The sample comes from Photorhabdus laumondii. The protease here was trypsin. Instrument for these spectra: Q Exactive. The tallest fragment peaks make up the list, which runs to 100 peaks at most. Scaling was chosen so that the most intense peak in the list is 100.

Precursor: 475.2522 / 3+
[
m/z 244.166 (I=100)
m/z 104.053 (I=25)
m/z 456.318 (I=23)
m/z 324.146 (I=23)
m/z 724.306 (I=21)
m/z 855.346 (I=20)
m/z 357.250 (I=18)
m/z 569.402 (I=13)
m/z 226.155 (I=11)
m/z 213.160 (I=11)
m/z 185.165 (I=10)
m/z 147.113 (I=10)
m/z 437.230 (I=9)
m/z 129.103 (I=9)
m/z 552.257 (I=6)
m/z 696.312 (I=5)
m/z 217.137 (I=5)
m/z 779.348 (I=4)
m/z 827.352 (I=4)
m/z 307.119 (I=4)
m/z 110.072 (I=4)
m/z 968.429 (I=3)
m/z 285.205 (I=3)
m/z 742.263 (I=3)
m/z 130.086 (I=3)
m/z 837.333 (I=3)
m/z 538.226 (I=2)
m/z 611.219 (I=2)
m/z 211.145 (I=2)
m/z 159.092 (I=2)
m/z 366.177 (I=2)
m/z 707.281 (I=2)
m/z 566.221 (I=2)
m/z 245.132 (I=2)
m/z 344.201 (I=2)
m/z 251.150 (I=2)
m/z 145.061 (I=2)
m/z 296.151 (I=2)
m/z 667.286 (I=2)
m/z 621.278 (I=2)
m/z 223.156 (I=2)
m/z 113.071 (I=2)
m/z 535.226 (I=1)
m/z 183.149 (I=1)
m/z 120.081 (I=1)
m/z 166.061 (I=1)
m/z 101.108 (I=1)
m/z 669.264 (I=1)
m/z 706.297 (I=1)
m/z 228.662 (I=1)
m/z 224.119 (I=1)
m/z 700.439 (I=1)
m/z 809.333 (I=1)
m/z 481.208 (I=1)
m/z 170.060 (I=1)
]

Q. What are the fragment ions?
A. {"147.113": "y1+ +K", "244.166": "y2+ +P", "357.250": "y3+ +I", "456.318": "y4+ +V", "228.662": "y4++", "569.402": "y5+ +I", "285.205": "y5++", "700.439": "y6+ +M", "324.146": "b2+ +WH", "437.230": "b3+ +I", "552.257": "b4+ +D", "667.286": "b5+ +N(deam)", "724.306": "b6+ +G", "855.346": "b7+ +M", "968.429": "b8+ +I", "129.103": "y1-H2O+", "130.086": "y1-NH3+", "226.155": "y2-H2O+", "706.297": "b6-H2O+", "707.281": "b6-NH3+", "837.333": "b7-H2O+", "296.151": "a2+", "696.312": "a6+", "827.352": "a7+", "183.149": "internal-IP-CO", "185.165": "internal-IV-CO", "211.145": "internal-IP", "213.160": "internal-IV", "217.137": "internal-MI-CO", "223.156": "internal-HI-CO", "245.132": "internal-MI", "251.150": "internal-HI", "344.201": "internal-MIV", "366.177": "internal-HID", "481.208": "internal-HIDN(deam)", "101.108": "K immonium", "104.053": "M immonium", "110.072": "H immonium", "159.092": "W immonium"}

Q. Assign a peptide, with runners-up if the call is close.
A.
#1 WHIDN(deam)GMIVIPK (prob. 98%)

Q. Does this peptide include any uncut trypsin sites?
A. There are none.

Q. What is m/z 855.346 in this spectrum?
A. m/z 855.346 is b7+: the first 7 residues (WHIDNGM), charge 1+.

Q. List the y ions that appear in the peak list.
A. y1, y2, y3, y4, y5 and y6.

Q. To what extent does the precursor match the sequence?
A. The m/z calculates to 475.2516, so the error is +1.3 ppm.